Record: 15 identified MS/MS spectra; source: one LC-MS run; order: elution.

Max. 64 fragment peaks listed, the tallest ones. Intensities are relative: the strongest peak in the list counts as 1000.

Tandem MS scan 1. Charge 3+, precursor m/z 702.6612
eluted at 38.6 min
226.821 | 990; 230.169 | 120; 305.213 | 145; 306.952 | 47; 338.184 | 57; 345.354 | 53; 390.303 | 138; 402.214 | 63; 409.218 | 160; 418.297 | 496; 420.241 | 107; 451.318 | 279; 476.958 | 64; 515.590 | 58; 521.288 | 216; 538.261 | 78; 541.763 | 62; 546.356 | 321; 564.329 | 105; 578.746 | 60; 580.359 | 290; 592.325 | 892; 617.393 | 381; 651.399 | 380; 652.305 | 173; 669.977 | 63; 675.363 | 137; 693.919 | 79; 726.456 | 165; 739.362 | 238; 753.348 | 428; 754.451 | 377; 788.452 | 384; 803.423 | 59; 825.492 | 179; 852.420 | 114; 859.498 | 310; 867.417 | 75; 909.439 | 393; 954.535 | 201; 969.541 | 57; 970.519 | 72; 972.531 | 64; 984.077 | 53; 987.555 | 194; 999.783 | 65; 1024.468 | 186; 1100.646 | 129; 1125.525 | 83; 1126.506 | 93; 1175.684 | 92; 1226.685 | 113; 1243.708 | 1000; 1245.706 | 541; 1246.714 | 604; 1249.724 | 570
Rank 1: (tmtpro)-DTAM(ox)QNTDGVTNEAYR
Est. probability: 0.99
Elemental formula: C79[13C]7H137N23[15N]2O34S; Mass error: -1.8 ppm; Matched intensity: 28%; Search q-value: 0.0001; From protein: Porin (Bd0425, Q6MQN6)
Ions assigned:
592.325,b3+
753.348,y6+
909.439,y8+
739.362,b4+
521.288,b2+
1024.468,y9+
652.305,y5+
409.218,y3+
305.213,cleaved tag
675.363,b4-CH4SO+
852.420,y7+
420.241,b1+
564.329,a3+
1125.525,y10+
538.261,y4+
867.417,b5+
803.423,b5-CH4SO+
338.184,y2+
Likely interfering peptide: (tmtpro)-LQAHAEK(tmtpro), 2+, precursor 702.93. Ions: y1+ 451.318, b2+ 546.356, y2+ 580.359, b3+ 617.393, y3+ 651.399, b4+ 754.451, y4+ 788.452, b5+ 825.492, y5+ 859.498, b6+ 954.535, y6+ 987.555

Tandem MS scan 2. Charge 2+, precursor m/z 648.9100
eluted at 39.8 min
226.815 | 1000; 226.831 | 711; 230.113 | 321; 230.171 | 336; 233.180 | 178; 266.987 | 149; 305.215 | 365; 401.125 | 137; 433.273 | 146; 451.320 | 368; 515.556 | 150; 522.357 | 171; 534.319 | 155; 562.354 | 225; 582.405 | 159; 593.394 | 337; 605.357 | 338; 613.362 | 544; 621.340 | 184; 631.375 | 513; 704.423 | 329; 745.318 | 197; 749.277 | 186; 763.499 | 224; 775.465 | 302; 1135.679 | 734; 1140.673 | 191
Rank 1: (tmtpro)-QTAVAAK(tmtpro)
Est. probability: 0.99
Elemental formula: C45[13C]14H103N11[15N]4O16; Mass error: -0.3 ppm; Matched intensity: 32%; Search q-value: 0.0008; From protein: trypsin (Bd0035, Q6MRP0)
Ions assigned:
451.320,y1+
305.215,cleaved tag
605.357,b3+
593.394,y3+
704.423,b4+
775.465,b5+
763.499,y5+
522.357,y2+
534.319,b2+
433.273,b1+

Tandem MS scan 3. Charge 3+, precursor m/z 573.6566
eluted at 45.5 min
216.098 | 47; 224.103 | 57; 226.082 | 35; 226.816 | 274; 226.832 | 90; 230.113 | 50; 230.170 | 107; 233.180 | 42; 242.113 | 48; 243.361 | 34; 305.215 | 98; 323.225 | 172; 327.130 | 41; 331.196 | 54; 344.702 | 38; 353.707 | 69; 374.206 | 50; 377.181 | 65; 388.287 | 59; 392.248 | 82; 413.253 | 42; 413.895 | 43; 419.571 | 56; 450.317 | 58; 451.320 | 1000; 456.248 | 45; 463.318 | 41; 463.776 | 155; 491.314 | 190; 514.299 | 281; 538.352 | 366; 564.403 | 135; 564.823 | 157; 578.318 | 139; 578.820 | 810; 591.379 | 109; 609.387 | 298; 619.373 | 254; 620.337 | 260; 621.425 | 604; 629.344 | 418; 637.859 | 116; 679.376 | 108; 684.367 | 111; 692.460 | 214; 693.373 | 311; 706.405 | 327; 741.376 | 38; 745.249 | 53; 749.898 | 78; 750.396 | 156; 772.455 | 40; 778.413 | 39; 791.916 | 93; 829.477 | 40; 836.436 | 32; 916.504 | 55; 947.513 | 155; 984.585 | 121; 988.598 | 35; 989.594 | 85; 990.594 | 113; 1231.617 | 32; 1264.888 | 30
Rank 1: (tmtpro)-SVQSPSGYASK(tmtpro)
Est. probability: 0.99
Elemental formula: C63[13C]14H125N15[15N]4O24; Mass error: -0.9 ppm; Matched intensity: 34%; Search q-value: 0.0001; From protein: Putative lipoprotein (Bd0296, Q6MR05)
Ions assigned:
451.320,y1+
538.352,y2+
706.405,b4+
609.387,y3+
619.373,b3+
491.314,b2+
947.513,b7+
591.379,a3+
305.215,cleaved tag
392.248,b1+
224.103,int(PSG-H2O)
916.504,y6+
242.113,int(PSG)
463.318,a2+
772.455,y4+
829.477,y5+

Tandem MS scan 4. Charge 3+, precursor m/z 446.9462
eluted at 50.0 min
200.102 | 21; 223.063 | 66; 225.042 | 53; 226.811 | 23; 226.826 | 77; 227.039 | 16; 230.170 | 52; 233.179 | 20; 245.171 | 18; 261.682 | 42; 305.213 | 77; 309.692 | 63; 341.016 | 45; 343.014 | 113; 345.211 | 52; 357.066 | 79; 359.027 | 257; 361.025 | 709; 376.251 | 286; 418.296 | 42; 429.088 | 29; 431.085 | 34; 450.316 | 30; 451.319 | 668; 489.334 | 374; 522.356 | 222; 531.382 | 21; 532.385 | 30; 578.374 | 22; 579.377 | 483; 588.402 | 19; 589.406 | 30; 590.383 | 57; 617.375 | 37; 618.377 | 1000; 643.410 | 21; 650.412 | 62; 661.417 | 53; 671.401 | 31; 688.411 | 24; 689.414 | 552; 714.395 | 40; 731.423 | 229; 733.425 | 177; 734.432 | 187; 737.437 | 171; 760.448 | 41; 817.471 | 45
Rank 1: (tmtpro)-ALEAAGAK(tmtpro)
Est. probability: 0.99
Elemental formula: C47[13C]14H105N11[15N]4O17; Mass error: +0.3 ppm; Matched intensity: 59%; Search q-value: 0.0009; From protein: Large ribosomal subunit protein bL12 (rplL, Q6MJ06)
Ions assigned:
618.377,b3+
451.319,y1+
689.414,b4+
579.377,y3+
489.334,b2+
376.251,b1+
522.356,y2+
305.213,cleaved tag
650.412,y4+
590.383,a3+
661.417,a4+
817.471,b6+
261.682,y2++
760.448,b5+
671.401,b4-H2O+
200.102,int(AAG)

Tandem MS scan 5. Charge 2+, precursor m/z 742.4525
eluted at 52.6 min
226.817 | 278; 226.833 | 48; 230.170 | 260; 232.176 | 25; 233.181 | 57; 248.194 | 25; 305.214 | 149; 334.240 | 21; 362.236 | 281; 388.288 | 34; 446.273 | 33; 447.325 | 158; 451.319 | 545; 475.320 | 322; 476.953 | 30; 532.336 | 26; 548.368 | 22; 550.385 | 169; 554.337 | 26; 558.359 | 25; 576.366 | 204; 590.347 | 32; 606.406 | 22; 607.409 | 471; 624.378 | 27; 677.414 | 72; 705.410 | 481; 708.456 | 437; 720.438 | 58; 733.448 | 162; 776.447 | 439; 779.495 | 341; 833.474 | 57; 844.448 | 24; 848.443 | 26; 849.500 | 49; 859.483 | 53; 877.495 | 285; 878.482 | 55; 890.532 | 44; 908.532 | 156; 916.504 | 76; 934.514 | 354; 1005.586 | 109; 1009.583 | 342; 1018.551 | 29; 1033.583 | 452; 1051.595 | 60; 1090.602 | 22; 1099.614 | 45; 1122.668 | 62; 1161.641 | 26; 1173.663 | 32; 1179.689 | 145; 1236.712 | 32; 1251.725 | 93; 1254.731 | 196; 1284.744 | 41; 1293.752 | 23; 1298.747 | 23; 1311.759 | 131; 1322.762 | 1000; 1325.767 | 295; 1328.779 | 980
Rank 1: (tmtpro)-GITEATGVK(tmtpro)
Est. probability: 0.99
Elemental formula: C53[13C]14H116N12[15N]4O20; Mass error: +0.1 ppm; Matched intensity: 59%; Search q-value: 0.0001; From protein: Polyribonucleotide nucleotidyltransferase (pnp, Q6MMS2)
Ions assigned:
451.319,y1+
705.410,b4+
607.409,y3+
1033.583,b8+
776.447,b5+
708.456,y4+
934.514,b7+
1009.583,y7+
779.495,y5+
475.320,b2+
877.495,b6+
362.236,b1+
576.366,b3+
550.385,y2+
733.448,parent-H2O++
447.325,a2+
908.532,y6+
305.214,cleaved tag
1005.586,a8+
916.504,b7-H2O+
677.414,a4+
1122.668,y8+
859.483,b6-H2O+
849.500,a6+
890.532,y6-H2O+
558.359,b3-H2O+
548.368,a3+
334.240,a1+

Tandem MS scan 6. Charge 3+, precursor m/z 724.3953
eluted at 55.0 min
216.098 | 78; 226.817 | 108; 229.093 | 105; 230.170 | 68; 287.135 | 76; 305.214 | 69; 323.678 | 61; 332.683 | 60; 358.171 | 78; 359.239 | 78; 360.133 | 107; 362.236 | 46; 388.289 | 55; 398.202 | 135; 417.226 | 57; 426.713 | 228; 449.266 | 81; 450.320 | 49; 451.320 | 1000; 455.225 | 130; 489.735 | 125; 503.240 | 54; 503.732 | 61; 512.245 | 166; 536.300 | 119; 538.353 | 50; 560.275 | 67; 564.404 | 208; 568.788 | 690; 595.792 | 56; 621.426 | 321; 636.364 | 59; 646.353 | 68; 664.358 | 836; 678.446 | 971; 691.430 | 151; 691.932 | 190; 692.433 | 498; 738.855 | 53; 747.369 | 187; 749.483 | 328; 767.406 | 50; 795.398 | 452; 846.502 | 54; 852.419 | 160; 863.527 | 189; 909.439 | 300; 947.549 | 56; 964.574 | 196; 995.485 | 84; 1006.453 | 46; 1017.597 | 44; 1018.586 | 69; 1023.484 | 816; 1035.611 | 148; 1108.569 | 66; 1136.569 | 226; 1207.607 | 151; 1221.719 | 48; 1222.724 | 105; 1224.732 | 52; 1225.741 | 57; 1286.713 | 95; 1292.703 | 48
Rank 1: (tmtpro)-GSSQMGGNIATNAGGIK(tmtpro)
Est. probability: 0.99
Elemental formula: C78[13C]14H157N23[15N]4O30S; Mass error: -1.0 ppm; Matched intensity: 67%; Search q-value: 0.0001; From protein: Oxidoreductase (Bd2890, Q6MJ93)
Ions assigned:
451.320,y1+
678.446,y4+
664.358,b4+
1023.484,b8+
795.398,b5+
749.483,y5+
621.426,y3+
909.439,b7+
1136.569,b9+
564.404,y2+
964.574,y7+
863.527,y6+
852.419,b6+
1207.607,b10+
1035.611,y8+
536.300,b3+
360.133,int(MGGN)
229.093,int(GGN)
995.485,a8+
449.266,b2+
358.171,int(ATNA)
216.098,int(SQ)
287.135,int(ATN)
305.214,cleaved tag
1018.586,y8-NH3+
646.353,b4-H2O+
1108.569,a9+
636.364,a4+
947.549,y7-NH3+
846.502,y6-NH3+
767.406,a5+
362.236,b1+
1006.453,b8-NH3+
1017.597,y8-H2O+

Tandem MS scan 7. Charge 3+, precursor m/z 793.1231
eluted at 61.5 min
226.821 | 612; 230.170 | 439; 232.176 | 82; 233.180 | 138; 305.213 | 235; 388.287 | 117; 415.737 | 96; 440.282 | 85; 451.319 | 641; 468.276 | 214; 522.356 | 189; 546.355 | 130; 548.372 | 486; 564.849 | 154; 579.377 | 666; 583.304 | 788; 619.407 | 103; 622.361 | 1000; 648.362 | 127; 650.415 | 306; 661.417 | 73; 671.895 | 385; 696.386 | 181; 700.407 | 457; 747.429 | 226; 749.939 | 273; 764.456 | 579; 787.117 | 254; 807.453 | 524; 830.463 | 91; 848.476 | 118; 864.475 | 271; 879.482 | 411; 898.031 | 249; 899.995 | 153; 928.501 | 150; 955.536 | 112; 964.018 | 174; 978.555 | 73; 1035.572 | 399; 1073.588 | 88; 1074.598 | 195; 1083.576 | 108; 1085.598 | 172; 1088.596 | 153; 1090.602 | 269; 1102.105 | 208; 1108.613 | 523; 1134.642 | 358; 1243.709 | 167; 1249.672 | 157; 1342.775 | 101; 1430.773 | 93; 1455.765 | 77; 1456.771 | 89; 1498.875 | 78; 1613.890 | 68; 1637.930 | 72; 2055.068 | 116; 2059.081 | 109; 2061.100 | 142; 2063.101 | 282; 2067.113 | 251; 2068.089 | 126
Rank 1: (tmtpro)-YDIK(tmtpro)DVGVDNAGAK(tmtpro)
Est. probability: 0.99
Elemental formula: C87[13C]21H176N20[15N]6O32; Mass error: +0.2 ppm; Matched intensity: 64%; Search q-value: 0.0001; From protein: Maltose/maltodextrin-binding periplasmic protein (malE, P0AEX9)
Ions assigned:
622.361,b5++
583.304,b2+
579.377,y3+
451.319,y1+
764.456,y5+
807.453,b9++
700.407,b7++
879.482,y6+
1035.572,y8+
671.895,b6++
1134.642,y9+
650.415,y4+
749.939,b8++
864.475,b10++
787.117,parent-H2O+++
898.031,y12++
305.213,cleaved tag
747.429,y5-NH3+
468.276,b1+
522.356,y2+
696.386,b3+
964.018,b13++
1243.709,b5+
1249.672,y10+
564.849,b4++
899.995,b11++
928.501,b12++
955.536,y13++
1342.775,b6+
440.282,a1+
1498.875,b8+
661.417,int(DIK(tmtpro))
978.555,y7+
1613.890,b9+

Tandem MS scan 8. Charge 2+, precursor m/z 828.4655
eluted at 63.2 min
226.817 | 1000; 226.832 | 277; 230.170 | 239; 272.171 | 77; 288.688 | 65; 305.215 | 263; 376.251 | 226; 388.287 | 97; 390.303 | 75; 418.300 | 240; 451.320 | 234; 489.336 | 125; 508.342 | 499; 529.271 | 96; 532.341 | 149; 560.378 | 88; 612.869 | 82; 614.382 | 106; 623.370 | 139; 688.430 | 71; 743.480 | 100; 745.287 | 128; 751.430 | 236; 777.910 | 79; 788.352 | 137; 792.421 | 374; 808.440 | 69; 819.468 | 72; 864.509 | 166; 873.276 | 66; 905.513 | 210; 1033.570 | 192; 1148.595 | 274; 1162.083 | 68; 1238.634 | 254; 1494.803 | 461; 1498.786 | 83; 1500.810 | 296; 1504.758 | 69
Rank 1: (tmtpro)-LNMEIQDGK(tmtpro)
Est. probability: 0.99
Elemental formula: C59[13C]14H124N14[15N]4O22S; Mass error: -2.7 ppm; Matched intensity: 45%; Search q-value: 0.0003; From protein: N-methylhydantoinase B (hyuB, Q6MP11)
Ions assigned:
508.342,y2+
792.421,b4+
1148.595,b7+
305.215,cleaved tag
1238.634,y8+
418.300,b1+
751.430,y4+
451.320,y1+
905.513,b5+
1033.570,b6+
864.509,y5+
532.341,b2+
623.370,y3+
390.303,a1+
819.468,parent-H2O++

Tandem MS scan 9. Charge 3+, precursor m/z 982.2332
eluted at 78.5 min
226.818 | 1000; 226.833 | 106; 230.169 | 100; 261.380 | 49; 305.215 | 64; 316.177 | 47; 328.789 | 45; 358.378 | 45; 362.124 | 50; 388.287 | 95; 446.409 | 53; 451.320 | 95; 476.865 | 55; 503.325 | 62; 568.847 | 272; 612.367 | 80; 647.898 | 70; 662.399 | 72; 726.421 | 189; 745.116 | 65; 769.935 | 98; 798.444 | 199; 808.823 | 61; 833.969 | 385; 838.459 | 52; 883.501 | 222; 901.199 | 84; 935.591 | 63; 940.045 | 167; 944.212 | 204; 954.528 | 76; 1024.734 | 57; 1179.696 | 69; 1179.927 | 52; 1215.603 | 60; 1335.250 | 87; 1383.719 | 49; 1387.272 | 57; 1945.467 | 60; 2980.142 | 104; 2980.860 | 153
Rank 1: (tmtpro)-VK(tmtpro)QGDSVESGAVLIK(tmtpro)FEEP
Est. probability: 0.90
Elemental formula: C114[13C]21H221N25[15N]6O40; Mass error: +1.3 ppm; Matched intensity: 36%; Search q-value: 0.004; From protein: Putative methylmalonyl-CoA decarboxylase, gamma-subunit (Bd3862, Q6MGR2)
Ions assigned:
833.969,b11++
568.847,b5++
883.501,b12++
798.444,b10++
726.421,b8++
940.045,b13++
769.935,b9++
612.367,b6++
1179.696,y7+
305.215,cleaved tag
838.459,int(K(tmtpro)FEE)

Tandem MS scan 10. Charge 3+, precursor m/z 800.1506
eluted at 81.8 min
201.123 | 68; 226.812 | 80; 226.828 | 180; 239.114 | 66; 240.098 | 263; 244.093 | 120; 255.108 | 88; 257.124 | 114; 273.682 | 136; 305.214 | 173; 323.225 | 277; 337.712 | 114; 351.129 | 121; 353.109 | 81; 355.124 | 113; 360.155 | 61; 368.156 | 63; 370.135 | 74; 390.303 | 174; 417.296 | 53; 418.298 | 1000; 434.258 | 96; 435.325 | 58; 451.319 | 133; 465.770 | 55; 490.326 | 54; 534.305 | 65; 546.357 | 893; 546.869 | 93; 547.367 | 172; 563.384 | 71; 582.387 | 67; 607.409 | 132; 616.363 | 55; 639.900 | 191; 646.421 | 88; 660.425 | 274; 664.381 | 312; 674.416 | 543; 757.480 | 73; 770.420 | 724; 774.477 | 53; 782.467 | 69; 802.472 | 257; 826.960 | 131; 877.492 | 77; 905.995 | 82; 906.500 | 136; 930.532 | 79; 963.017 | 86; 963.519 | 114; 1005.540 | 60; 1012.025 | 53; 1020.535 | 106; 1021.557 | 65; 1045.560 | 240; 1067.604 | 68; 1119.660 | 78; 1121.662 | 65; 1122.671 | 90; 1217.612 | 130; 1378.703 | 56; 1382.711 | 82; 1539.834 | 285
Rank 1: (tmtpro)-EK(tmtpro)LLADVEGLDGVK(tmtpro)
Est. probability: 0.90
Elemental formula: C89[13C]21H187N19[15N]6O32; Mass error: -0.0 ppm; Matched intensity: 10%; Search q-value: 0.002; From protein: Uncharacterized protein (Bd1668, Q6MMG3)
Ions assigned:
639.900,b6++
305.214,cleaved tag
451.319,y1+
607.409,y3+
434.258,b1+
546.869,b4++
782.467,b9++
582.387,b5++
490.326,b3++

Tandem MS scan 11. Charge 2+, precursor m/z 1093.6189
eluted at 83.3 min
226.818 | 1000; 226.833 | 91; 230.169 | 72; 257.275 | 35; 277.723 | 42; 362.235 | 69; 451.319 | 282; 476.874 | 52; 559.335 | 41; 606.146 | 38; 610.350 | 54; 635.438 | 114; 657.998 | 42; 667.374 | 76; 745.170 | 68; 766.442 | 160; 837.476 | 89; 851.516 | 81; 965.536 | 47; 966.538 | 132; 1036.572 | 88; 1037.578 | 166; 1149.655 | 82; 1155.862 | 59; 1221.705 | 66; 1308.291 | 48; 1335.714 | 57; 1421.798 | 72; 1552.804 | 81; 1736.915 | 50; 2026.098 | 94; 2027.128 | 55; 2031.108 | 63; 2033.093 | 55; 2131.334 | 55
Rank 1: (tmtpro)-GTFGVAQAIADSEAIK(tmtpro)
Est. probability: 0.99
Elemental formula: C85[13C]14H162N20[15N]4O30; Mass error: -0.3 ppm; Matched intensity: 43%; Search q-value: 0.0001; From protein: Phosphoglycerate kinase (pgk, P62410)
Ions assigned:
451.319,y1+
1037.578,y7+
766.442,b5+
966.538,y6+
635.438,y3+
837.476,b6+
1036.572,b8+
1149.655,b9+
851.516,y5+
667.374,b4+
362.235,b1+
1221.705,y9+
1335.714,b11+
610.350,b3+
965.536,b7+

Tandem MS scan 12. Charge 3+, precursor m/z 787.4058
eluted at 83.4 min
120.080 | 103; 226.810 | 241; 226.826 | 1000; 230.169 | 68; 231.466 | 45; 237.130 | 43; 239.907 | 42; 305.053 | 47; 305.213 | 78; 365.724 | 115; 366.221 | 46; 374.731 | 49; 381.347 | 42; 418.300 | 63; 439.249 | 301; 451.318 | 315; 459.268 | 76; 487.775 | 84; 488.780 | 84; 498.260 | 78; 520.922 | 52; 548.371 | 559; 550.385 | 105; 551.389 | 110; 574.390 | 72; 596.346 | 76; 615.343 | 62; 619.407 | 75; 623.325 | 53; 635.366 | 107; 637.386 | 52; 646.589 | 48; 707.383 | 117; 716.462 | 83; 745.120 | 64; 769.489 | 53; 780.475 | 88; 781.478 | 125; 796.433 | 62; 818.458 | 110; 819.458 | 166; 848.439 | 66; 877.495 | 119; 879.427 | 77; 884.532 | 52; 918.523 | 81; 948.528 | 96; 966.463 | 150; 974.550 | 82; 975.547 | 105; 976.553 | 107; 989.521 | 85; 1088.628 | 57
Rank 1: (tmtpro)-ASATIEAMTTLSGDVGVNYR
Est. probability: 0.90
Elemental formula: C94[13C]7H167N25[15N]2O35S; Mass error: -2.5 ppm; Matched intensity: 12%; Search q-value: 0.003; From protein: Uncharacterized protein (Bd3000, Q6MIZ4)
Ions assigned:
966.463,y9+
877.495,b6+
707.383,y6+
635.366,b4+
948.528,b7+
305.213,cleaved tag
879.427,y8+

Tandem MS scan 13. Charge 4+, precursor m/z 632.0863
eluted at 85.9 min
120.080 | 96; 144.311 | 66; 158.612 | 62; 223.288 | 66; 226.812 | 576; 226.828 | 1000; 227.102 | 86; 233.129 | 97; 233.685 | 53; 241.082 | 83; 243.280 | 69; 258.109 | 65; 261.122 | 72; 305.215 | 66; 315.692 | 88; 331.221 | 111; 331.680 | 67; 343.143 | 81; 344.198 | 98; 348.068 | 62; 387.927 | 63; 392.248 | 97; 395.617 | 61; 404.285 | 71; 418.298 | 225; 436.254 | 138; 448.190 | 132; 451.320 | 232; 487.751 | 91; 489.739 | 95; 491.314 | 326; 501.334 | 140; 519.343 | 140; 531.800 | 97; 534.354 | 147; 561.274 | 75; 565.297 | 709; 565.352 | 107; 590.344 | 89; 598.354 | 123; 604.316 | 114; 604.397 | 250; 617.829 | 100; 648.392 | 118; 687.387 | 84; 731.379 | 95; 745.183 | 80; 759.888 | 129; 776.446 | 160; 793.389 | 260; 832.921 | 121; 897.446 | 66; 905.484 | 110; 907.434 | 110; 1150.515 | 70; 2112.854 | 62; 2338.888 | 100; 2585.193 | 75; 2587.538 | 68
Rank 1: (tmtpro)-SVIQEFGPEFLTADGALDRR
Est. probability: 0.98
Elemental formula: C106[13C]7H178N28[15N]2O35; Mass error: -3.4 ppm; Matched intensity: 19%; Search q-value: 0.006; From protein: Dephospho-CoA kinase (coaE, Q6MIK8)
Ions assigned:
491.314,b2+
604.397,b3+
832.921,y15++
331.221,y2+
617.829,y11++
344.198,y6++
392.248,b1+
120.080,Imm-F
487.751,y9++
315.692,y5++
687.387,y6+
897.446,y16++
305.215,cleaved tag

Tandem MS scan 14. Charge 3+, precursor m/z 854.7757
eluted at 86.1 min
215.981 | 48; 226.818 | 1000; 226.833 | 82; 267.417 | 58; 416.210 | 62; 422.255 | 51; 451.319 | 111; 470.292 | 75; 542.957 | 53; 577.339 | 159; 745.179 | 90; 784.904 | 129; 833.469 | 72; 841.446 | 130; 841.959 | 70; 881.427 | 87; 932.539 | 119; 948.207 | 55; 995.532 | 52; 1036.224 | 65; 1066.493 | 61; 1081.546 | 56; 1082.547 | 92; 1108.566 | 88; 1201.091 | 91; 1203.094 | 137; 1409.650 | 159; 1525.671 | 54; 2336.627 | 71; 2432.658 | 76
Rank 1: (tmtpro)-SK(tmtpro)DVDGEDNLWFELMR
Est. probability: 0.90
Elemental formula: C101[13C]14H178N24[15N]4O35S; Mass error: -1.1 ppm; Matched intensity: 24%; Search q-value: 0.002; From protein: Protein glutaminase domain-containing protein (Bd2842, Q6MJD7)
Ions assigned:
577.339,b5++
1409.650,y11+
841.446,b10++
784.904,b9++
1108.566,y8+
881.427,y6+
470.292,b3++

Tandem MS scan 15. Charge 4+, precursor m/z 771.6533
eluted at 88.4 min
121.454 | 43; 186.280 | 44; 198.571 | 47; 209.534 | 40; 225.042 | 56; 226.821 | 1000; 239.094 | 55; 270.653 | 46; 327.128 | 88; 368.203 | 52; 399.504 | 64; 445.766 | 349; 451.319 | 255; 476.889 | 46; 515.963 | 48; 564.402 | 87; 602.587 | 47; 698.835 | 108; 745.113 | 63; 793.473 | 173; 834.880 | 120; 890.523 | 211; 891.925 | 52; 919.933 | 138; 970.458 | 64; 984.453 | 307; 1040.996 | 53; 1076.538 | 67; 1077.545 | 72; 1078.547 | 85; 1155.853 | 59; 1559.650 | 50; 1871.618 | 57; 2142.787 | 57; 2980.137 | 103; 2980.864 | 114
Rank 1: (tmtpro)-EAFTDGWFHTGDIGEILPGGDLK(tmtpro)
Est. probability: 0.90
Elemental formula: C129[13C]14H213N29[15N]4O42; Mass error: -1.8 ppm; Matched intensity: 41%; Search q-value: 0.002; From protein: Long-chain fatty-acid-CoA ligase (Bd3149, Q6MIK6)
Ions assigned:
445.766,y6++
984.453,b15++
451.319,y1+
890.523,y6+
793.473,y5+
919.933,b14++
834.880,b12++
327.128,int(PGGD)
564.402,y2+
1040.996,b16++

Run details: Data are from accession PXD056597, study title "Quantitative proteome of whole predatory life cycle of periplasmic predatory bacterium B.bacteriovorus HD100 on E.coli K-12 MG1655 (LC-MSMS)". The sample was prepared from Bdellovibrio bacteriovorus HD100. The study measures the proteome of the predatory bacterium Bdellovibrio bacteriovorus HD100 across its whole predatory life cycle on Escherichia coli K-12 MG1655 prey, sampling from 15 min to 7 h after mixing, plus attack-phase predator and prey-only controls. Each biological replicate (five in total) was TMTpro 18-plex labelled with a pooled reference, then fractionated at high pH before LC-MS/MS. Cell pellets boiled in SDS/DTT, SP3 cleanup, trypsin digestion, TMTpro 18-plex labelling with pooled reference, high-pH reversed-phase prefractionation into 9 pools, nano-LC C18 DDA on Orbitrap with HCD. Conditions of this sample: strain: HD100 and K-12 MG1655; material: cell pellet; genotype: wild type; medium: Ca/HEPES buffer. Protease: trypsin. Data acquired on Orbitrap Fusion Lumos.